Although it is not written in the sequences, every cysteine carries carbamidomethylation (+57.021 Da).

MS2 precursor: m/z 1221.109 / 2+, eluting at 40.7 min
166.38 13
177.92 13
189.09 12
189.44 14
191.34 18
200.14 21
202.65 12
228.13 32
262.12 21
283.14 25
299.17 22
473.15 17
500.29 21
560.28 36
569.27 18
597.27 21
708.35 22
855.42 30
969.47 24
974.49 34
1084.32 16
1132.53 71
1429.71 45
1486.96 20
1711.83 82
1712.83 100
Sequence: NLANFAVPANPTVYNFNTSSTAK [highly likely, 90%]
PTMs: none
Elemental formula: C109H165N29O35
Theoretical neutral mass: 2440.2023 Da
Backbone bonds with an ion: 9 of 22
Species: Flavobacterium johnsoniae
Precursor neutral mass: 2440.203 Da
Peptide ends: one end was not made by the enzyme
Stretches of unproven order: N1-L2, N4-F5, A6-V7, P8-N10, P11-V13, N17-K23
Ion assignments: {"200.14": "a2", "228.13": "b2", "262.12": "int. NF", "283.14": "int. PAN", "299.17": "b3", "560.28": "b5", "708.35": "y7", "855.42": "y8", "969.47": "y9", "1132.53": "y10", "1429.71": "y13", "1711.83": "y16", "1712.83": "y16 isotope"}

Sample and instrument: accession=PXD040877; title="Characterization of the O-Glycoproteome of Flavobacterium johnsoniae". Species of origin: Flavobacterium johnsoniae UW101. Conditions of this sample: strain: UW101; extract: SDS-PAGE gel bands, trypsin digest. Protease for the digest: trypsin. Instrument | Orbitrap Fusion Lumos.